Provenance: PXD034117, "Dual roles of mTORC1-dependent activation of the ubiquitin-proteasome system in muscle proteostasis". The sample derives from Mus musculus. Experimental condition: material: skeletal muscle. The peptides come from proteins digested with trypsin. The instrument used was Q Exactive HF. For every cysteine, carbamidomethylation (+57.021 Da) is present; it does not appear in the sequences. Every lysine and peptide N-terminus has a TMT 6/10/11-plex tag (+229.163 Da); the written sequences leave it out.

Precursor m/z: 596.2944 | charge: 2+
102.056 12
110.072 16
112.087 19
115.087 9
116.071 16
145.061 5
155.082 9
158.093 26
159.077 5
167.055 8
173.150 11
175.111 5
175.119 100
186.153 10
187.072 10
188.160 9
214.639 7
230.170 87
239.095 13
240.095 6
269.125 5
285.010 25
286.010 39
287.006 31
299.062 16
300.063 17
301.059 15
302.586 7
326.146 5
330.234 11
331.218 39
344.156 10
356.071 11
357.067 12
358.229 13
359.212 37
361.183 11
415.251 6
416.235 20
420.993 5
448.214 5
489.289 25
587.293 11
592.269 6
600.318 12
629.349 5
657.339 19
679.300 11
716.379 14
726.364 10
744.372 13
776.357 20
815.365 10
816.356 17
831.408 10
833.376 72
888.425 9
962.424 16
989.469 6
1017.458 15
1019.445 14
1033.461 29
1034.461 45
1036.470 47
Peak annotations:
102.056: imm E
112.087: imm R-NH3
145.061: internal SG
155.082: internal GP
158.093: y1-NH3+
159.077: internal GE-CO
175.119: y1+
187.072: internal GE
230.170: intact tag
331.218: a1+
344.156: y3-NH3+
359.212: b1+
361.183: y3+
416.235: b2+
448.214: y4+
587.293: p-H2O++
592.269: y6+
600.318: b4+
629.349: a5+
657.339: b5+
679.300: y7+
716.379: a6+
726.364: b6-H2O+
744.372: b6+
776.357: y8+
815.365: y9-H2O+
816.356: y9-NH3+
831.408: b7+
833.376: y9+
888.425: b8+
989.469: a9+
1017.458: b9+
Ranked matches:
- Q[Deamidated]GPSGSSGER [0.99]
Mods: deamidation on Q1 | Bond coverage: 9 of 9 | Source protein: Collagen alpha-1(I) chain (Col1a1, P11087) | Taxon: Mus musculus | Stretches of unproven order: none